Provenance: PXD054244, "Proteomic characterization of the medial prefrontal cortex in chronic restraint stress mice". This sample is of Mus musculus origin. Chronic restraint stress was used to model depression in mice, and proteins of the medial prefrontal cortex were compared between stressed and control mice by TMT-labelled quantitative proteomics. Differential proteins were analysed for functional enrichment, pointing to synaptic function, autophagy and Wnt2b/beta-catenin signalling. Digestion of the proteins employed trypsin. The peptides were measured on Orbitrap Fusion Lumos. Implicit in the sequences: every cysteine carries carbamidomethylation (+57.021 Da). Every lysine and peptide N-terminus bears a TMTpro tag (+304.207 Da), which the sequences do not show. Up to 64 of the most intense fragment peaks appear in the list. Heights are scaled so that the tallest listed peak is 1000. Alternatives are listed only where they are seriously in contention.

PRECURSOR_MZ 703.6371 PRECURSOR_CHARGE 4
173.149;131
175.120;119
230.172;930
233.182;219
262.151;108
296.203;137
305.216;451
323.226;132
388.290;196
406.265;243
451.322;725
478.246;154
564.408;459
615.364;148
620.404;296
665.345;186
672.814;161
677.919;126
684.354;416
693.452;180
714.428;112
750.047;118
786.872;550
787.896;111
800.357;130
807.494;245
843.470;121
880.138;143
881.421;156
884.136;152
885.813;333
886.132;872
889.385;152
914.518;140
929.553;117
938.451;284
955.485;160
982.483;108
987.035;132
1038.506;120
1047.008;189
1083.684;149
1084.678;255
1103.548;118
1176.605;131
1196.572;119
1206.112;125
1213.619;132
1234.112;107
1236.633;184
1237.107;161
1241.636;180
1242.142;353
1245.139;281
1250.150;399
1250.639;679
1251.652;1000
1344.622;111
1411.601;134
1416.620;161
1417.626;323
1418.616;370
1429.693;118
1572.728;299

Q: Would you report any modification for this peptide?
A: No reportable modification.

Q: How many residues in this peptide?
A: It contains 16 residues.

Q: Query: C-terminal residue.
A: Lysine, i.e. K.

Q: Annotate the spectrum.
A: [(451.322, "y1 +K"), (564.408, "y2 +L"), (693.452, "y3 +E"), (807.494, "y4 +N"), (620.404, "y5++ +K"), (677.919, "y6++ +D"), (406.265, "b1 +T"), (684.354, "b3 +YD"), (955.485, "b5 +RD"), (478.246, "b5++"), (1344.622, "b9"), (672.814, "b9++"), (1572.728, "b11 +ID"), (786.872, "b11++"), (750.047, "b14+++ +KNE"), (938.451, "b5-NH3"), (305.216, "cleaved tag")]

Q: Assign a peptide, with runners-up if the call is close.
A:
- TYDRDNSGMIDKNELK (99%)
Apparently also in the isolation window: DSSATDGPCAEVLAQQR (3+, m/z 703.68): y1 175.120, y5 615.364, b4 665.345, y6 714.428, y7 843.470, b6 881.421